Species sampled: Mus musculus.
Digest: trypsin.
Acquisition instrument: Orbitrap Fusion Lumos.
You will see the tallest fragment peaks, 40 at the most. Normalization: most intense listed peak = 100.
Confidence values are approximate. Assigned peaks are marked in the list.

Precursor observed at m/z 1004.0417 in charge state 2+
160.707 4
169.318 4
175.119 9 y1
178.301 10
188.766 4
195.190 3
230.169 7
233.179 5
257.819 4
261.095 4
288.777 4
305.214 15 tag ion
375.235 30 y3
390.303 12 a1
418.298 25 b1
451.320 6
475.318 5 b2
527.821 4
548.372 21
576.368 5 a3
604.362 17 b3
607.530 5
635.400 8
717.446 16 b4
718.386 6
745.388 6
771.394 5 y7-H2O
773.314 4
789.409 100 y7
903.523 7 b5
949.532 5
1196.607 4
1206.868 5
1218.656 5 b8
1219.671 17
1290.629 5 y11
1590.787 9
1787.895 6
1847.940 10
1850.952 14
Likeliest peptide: (tmtpro)-LGELWVTDPTTDSLR [confident]
PTMs: a TMTpro tag on the N-terminus | Formula: C83[13C]7H144N20[15N]2O29 | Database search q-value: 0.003 | Order not shown by the fragments: V6-D8, P9-D12, S13-L14